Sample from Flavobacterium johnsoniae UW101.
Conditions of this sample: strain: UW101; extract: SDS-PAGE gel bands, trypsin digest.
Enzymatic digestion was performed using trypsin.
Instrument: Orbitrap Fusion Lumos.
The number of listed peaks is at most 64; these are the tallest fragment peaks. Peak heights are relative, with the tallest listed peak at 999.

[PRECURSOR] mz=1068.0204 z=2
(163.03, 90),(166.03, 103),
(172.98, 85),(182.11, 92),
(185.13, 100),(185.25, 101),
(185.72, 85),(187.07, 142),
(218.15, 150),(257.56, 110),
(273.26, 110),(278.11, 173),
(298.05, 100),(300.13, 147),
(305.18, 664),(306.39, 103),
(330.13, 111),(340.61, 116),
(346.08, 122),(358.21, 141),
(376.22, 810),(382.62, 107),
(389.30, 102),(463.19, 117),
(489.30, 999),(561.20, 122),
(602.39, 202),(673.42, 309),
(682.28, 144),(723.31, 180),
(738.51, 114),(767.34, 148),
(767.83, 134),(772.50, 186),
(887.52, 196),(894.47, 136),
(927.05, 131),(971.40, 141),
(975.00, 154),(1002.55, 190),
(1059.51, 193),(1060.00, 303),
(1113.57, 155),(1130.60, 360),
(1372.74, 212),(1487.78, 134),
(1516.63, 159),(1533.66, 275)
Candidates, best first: {"GEYNNANNKQDDVAIIASAK": 0.99}
Mods: none; Elemental formula: C89H143N27O34; Intensity explained: 75%; Cleavages seen: 12 of 19; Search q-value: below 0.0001; From protein: Predicted carbohydrate binding protein (Fjoh_4174, A5FC88); Position in protein: 335-354; Order not fixed by the main ion series: G1-E2, Y3-N7, N8-K9, A19-K20
Labelled peaks:
(163.03, 90) "unassigned",(166.03, 103) "unassigned",
(172.98, 85) "unassigned",(182.11, 92) "unassigned",
(185.13, 100) "int AI",(185.25, 101) "unassigned",
(185.72, 85) "unassigned",(187.07, 142) "b2",
(218.15, 150) "y2",(257.56, 110) "unassigned",
(273.26, 110) "unassigned",(278.11, 173) "int YN",
(298.05, 100) "unassigned",(300.13, 147) "int NNA",
(305.18, 664) "y3",(306.39, 103) "unassigned",
(330.13, 111) "int DDV",(340.61, 116) "unassigned",
(346.08, 122) "unassigned",(358.21, 141) "y4-H2O",
(376.22, 810) "y4",(382.62, 107) "unassigned",
(389.30, 102) "unassigned",(463.19, 117) "unassigned",
(489.30, 999) "y5",(561.20, 122) "b5-NH3",
(602.39, 202) "y6",(673.42, 309) "y7",
(682.28, 144) "b12(2+)",(723.31, 180) "b13-NH3(2+)",
(738.51, 114) "unassigned",(767.34, 148) "b14(2+)",
(767.83, 134) "unassigned",(772.50, 186) "y8",
(887.52, 196) "y9",(894.47, 136) "unassigned",
(927.05, 131) "unassigned",(971.40, 141) "unassigned",
(975.00, 154) "y18(2+)",(1002.55, 190) "y10",
(1059.51, 193) "prec-NH3(2+)",(1060.00, 303) "prec-NH3(2+)+i",
(1113.57, 155) "y11-NH3",(1130.60, 360) "y11",
(1372.74, 212) "y13",(1487.78, 134) "unassigned",
(1516.63, 159) "b14-NH3",(1533.66, 275) "b14"